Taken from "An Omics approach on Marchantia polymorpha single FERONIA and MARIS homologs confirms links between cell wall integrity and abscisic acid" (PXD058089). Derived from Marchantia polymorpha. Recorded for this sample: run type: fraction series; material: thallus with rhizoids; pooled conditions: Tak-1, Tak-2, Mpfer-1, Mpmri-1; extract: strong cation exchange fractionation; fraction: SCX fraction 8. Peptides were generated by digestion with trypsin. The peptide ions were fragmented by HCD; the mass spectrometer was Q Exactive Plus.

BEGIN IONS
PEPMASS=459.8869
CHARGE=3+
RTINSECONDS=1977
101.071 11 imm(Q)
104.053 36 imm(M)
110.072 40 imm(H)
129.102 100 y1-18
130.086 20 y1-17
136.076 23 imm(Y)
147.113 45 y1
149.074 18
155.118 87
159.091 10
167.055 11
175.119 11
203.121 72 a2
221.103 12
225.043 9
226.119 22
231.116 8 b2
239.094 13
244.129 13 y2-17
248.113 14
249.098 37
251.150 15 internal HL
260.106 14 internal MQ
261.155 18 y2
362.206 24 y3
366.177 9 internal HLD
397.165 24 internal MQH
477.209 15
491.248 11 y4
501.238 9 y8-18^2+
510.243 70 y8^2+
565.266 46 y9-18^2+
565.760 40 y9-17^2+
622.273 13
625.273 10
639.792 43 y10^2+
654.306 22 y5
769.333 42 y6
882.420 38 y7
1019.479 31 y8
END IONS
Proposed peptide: VMQHLDYETNK
Confidence: 0.99
Other possibilities: -
Calculated monoisotopic mass: 1376.6395 Da
Neutral mass: 1376.639 Da